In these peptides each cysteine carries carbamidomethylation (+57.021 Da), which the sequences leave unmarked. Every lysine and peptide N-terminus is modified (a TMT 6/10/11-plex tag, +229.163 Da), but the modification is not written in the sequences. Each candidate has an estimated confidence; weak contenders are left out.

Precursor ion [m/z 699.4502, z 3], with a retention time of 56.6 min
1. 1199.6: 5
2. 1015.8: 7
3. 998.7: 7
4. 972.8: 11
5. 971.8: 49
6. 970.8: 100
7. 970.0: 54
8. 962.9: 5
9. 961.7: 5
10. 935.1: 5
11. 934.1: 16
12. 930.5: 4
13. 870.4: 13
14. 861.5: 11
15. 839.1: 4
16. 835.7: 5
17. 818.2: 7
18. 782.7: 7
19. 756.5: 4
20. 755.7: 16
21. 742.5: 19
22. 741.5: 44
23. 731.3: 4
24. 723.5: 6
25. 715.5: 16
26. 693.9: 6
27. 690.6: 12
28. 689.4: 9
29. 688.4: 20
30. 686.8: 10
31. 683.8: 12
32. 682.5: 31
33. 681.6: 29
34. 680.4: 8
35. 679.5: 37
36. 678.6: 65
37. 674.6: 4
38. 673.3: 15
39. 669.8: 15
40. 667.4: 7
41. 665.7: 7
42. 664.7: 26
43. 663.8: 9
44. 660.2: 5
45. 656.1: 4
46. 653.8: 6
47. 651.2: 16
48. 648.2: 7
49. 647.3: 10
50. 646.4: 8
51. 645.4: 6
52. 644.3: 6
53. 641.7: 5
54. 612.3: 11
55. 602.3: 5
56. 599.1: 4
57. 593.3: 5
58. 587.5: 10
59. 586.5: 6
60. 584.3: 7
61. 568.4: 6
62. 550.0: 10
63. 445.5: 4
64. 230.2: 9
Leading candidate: QKPVSKPGPNK (0.99)
Elemental formula: C84[13C]16H170N20[15N]4O23
Calculated monoisotopic mass: 2095.3289 Da
Share of listed intensity explained: 26%
Bond coverage: 6 of 10
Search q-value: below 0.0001
From protein: Leucine zipper protein 1 (LUZP1, Q86V48)
Organism: Homo sapiens
Observed mass: 2095.329 Da
What each peak is: 587.5 [y3], 644.3 [y4], 741.5 [y5], 550.0 [y6 2+], 870.4 [y10 2+], 715.5 [b2], 998.7 [b5], 678.6 [b6 2+], 755.7 [b8 2+], 682.5 [y9-H2O 2+], 742.5 [y5 13C]

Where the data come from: The sample analysed here came from Homo sapiens. Proteolytic enzyme: trypsin. How were the spectra acquired? On Orbitrap Fusion, using CID. Expect fragment mass errors of up to 0.5 m/z.